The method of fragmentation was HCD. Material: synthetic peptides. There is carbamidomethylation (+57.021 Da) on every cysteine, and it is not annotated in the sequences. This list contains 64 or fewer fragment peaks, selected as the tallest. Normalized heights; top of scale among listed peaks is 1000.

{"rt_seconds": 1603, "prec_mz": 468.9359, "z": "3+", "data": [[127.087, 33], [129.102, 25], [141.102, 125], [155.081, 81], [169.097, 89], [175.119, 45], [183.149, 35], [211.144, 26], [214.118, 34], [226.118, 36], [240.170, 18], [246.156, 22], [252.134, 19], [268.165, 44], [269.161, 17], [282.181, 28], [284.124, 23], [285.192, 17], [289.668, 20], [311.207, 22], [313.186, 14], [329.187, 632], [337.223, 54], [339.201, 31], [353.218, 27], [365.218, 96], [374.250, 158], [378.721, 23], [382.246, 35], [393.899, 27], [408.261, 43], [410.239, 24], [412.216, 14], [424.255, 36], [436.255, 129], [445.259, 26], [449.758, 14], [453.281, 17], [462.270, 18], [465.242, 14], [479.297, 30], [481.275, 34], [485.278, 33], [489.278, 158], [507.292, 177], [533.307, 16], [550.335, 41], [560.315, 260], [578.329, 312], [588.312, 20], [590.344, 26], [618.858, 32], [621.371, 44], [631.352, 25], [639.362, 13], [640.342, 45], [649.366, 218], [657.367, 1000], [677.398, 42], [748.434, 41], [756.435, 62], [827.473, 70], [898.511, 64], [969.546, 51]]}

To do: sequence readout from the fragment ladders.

Precursor: m/z 468.9359; charge: 3+; neutral mass: 1403.786 Da.

From the C-terminus, the y series, with water plus one proton (19.018) as its origin:
y1 175.119: +156.101 = R
y2 246.156: +71.037 = A
y3 374.250: +128.094 = K
y4 489.278: +115.028 = D
y5 560.315: +71.037 = A
y6 657.367: +97.052 = P
y7 756.435: +99.068 = V
y8 827.473: +71.038 = A
y9 898.511: +71.038 = A
y10 969.546: +71.035 = A
Taking the last y ion from MH+ leaves 435.25 = a gap of unknown composition

For the b series, read from the N-terminus and start from a proton (1.007):
b2 169.097: +168.090 = a gap (could be A + P, in either order)
b3 226.118: +57.021 = G
b5 436.255: +210.137 = a gap (could be L/I + P, in either order)
b6 507.292: +71.037 = A
b7 578.329: +71.037 = A
b8 649.366: +71.037 = A
b9 748.434: +99.068 = V

From these steps alone: [168.090]G[210.137]AAAVPADKAR.

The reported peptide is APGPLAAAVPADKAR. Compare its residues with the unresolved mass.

168.090 = AP (calculated 168.090)
210.137 = PL (calculated 210.137)
Its calculated mass is 1403.788 Da, and the precursor gives 1403.786.

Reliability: 98%
Peak annotations: internal PG-CO 127.087; a2 141.102; internal PG 155.081; b2 169.097; y1 175.119; internal PL-CO 183.149; internal PL 211.144; internal AAA 214.118; b3 226.118; y2 246.156; internal PGP 252.134; internal GPL 268.165; internal PLA 282.181; internal PAD 284.124; internal AAAV 313.186; y6++ 329.187; internal GPLA 339.201; internal PLAA 353.218; internal PGPL 365.218; y3 374.250; y7++ 378.721; y12+++ 393.899; a5 408.261; internal PADK 412.216; internal PLAAA 424.255; b5 436.255; y14+++ 445.259; y9++ 449.758; a6 479.297; y10++ 485.278; y4 489.278; b6 507.292; y11-NH3++ 533.307; a7 550.335; y5 560.315; b7 578.329; y12++ 590.344; y13++ 618.858; a8 621.371; b8-H2O 631.352; y6-H2O 639.362; y6-NH3 640.342; b8 649.366; y6 657.367; b9 748.434; y7 756.435; y8 827.473; y9 898.511; y10 969.546